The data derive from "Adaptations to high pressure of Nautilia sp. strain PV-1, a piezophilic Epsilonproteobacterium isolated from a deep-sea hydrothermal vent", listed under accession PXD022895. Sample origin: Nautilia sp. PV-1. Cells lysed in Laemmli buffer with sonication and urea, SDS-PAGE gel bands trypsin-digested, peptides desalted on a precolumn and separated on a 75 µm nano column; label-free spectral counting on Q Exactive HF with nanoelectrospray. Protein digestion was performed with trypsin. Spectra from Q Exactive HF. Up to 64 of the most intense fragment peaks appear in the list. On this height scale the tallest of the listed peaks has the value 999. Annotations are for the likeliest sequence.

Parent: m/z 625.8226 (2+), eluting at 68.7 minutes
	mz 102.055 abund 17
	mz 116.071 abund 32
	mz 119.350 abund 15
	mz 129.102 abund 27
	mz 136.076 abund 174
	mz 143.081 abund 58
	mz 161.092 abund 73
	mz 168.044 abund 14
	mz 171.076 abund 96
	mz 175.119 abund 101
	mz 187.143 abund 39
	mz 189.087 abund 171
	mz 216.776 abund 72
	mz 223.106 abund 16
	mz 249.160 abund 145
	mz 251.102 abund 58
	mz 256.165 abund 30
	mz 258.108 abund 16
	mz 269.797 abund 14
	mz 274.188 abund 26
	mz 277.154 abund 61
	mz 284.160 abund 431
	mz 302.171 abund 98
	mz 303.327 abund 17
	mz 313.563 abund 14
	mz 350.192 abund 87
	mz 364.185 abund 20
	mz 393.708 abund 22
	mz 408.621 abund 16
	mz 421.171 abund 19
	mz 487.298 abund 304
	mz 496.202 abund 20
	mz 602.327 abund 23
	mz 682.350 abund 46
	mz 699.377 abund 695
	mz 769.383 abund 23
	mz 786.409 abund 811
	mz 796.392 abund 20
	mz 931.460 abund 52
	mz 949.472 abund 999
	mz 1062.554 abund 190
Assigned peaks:
175.119,y1 +R
274.188,y2 +V
487.298,y4 +NV
602.327,y5 +D
699.377,y6 +P
350.192,y6 2+
786.409,y7 +S
393.708,y7 2+
949.472,y8 +Y
1062.554,y9 +I
189.087,b2 +ST
302.171,b3 +I
682.350,y6-NH3
769.383,y7-NH3
931.460,y8-H2O
171.076,b2-H2O
284.160,b3-H2O
161.092,a2
223.106,internal YS-CO
249.160,internal IY-CO
251.102,internal YS
277.154,internal IY
364.185,internal IYS
136.076,imm Y
Best hit: STIYSPDNVVR - 99%
Molecular formula: C54H87N15O19
Cleavages seen: 8 of 10
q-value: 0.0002
Measured neutral mass: 1249.631 Da
Residues whose order the peaks leave open: S1-T2, N8-V9